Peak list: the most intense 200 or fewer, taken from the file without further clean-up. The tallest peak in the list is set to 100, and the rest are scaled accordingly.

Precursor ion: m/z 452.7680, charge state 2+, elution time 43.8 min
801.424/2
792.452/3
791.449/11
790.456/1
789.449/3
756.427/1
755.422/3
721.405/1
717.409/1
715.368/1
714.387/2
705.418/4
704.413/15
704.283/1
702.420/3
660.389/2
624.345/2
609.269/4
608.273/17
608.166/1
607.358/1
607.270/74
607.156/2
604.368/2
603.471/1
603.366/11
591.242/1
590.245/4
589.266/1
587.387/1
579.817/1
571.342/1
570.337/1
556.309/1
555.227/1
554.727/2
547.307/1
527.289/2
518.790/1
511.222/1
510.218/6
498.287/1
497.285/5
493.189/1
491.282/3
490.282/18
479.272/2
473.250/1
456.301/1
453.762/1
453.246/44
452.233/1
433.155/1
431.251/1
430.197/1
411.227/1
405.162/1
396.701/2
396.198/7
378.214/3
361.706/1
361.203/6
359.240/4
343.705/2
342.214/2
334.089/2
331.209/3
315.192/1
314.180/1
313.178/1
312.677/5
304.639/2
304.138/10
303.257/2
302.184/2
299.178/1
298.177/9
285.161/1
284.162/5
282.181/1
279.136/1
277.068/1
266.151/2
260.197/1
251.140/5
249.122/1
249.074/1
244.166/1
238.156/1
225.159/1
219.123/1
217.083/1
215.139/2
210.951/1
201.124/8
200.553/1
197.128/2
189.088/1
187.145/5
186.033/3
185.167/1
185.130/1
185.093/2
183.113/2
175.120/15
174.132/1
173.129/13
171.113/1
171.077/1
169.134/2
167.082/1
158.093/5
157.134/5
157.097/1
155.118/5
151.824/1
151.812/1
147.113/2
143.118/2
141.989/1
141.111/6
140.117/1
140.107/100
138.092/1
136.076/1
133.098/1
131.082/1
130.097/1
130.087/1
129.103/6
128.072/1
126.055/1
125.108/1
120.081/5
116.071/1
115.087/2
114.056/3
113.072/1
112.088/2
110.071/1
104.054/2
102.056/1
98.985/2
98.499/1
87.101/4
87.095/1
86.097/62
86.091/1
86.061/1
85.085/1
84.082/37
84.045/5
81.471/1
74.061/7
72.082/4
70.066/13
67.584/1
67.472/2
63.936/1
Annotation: y1 at 175.120; y2 at 359.240; y3 at 490.282; y4 at 603.366; y4 2+ at 302.184; y5 at 704.413; y6 at 791.449; b2 at 201.124; y1-NH3 at 158.093; y2-NH3 at 342.214; y5-H2O 2+ at 343.705; b2-H2O at 183.113; b3-H2O at 284.162; a2 at 173.129; imm T at 74.061; imm L/I at 86.097; imm M at 104.054; imm R-NH3 at 112.088; imm L/I isotope at 87.101; a2 isotope at 174.132; y3 isotope at 491.282; y4 isotope at 604.368; y5 isotope at 705.418; y6 isotope at 792.452
Rank 1: LSTLMK[Propionyl]R
Confidence: good
Modified residues: propionylation on K6
Theoretical neutral mass: 903.5212 Da
Intensity explained: 28%
Bonds covered: 6 of 6
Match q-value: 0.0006
Source protein: Pseudouridylate synthase TRUB1 (TRUB1, Q8WWH5)
Organism: Homo sapiens
Order not shown by the fragments: none

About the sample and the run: Sample organism: Homo sapiens. Sample conditions: strain: U2OS; material: cells (histone gel bands from total extract). The digestion used trypsin. The instrument was Q Exactive HF, and the fragmentation method was HCD.